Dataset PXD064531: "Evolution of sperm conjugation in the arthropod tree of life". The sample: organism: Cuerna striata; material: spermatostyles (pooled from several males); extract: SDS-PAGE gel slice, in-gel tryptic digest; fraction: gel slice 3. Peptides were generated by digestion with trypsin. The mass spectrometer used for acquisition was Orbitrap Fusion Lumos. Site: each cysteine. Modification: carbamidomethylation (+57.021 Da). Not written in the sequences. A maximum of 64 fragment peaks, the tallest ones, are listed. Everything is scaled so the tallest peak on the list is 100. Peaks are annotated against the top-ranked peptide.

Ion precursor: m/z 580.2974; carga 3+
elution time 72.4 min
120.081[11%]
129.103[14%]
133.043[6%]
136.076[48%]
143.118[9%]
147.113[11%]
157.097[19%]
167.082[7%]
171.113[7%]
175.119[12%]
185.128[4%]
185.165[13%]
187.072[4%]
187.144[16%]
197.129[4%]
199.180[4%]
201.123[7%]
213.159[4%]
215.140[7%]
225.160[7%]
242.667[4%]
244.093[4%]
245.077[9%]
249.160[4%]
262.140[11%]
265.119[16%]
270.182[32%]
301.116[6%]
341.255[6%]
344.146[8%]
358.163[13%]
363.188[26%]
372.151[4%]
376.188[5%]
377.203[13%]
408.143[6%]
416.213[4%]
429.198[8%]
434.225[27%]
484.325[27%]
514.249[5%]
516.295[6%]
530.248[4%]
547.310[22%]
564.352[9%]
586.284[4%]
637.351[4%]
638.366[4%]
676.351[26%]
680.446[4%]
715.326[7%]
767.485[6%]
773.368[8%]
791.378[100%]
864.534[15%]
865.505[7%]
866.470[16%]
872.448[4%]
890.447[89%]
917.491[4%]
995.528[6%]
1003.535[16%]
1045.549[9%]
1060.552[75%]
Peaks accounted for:
175.12,y1
484.33,y4
242.67,y4²⁺
680.45,y6
767.49,y7
864.53,y8
215.14,b2
586.28,b5
715.33,b6
564.35,y5-NH3
197.13,b2-H2O
187.14,a2
133.04,imm. C(cam)
Candidate peptides:
#1 TLNEQECPSVPPVLR (0.90)
PTMs: only the fixed ones; Calculated mass: 1737.8720 Da; Mass error: -0.9 ppm; Backbone bonds with an ion: 8 of 14; Protein: succinate dehydrogenase (g.20517, A0A1B6EZ12); Residues: 308-322; Residues the ladder does not order: T1-L2, N3-Q5, V10-P11, P12-L14
Likely interfering peptide: VGLVDELATDK, charge 2, m/z 580.31; its peaks: y1 147.11, b2 157.10, y2 262.14, b3 270.18, y3 363.19, y4 434.23, y5 547.31, y6 676.35, y7 791.38, y8 890.45, y9 1003.54, y10 1060.55